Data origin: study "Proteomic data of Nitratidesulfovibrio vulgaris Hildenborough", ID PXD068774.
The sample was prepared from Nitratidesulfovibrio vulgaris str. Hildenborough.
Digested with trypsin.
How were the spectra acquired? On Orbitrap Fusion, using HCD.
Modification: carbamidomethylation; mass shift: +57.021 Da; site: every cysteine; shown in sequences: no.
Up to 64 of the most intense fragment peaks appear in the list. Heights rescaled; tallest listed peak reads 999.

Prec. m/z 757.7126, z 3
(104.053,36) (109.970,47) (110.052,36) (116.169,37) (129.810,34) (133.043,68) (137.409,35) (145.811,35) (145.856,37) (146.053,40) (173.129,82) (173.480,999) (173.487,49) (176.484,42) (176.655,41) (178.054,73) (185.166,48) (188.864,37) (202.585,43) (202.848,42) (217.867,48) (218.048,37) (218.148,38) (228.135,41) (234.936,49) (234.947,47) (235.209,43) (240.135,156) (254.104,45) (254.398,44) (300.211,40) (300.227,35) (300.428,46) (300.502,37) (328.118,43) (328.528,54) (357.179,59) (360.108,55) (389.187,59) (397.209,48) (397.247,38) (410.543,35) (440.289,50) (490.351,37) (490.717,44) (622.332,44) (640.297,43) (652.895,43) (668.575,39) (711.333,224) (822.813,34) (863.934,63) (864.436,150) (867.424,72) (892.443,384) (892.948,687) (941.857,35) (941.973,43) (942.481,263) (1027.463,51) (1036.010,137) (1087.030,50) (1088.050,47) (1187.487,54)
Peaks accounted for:
863.934  y15++
892.443  y16++
941.973  y17++
1036.010  y19++
389.187  b4
240.135  b3-H2O
173.129  a2
104.053  imm(M)
133.043  imm(C(cam))
892.948  y16++ iso1
Top candidate: VTGMVGPCNITSLPSEEPARR
Chance of being right: 60%
Likely co-fragmented peptide: IGGIVANNASGMCCGVAENSYK (3+, m/z 758.01): b3 228.135, y3 397.209, b5 440.289, y5 640.297, y6 711.333, y8 867.424, y10 1187.487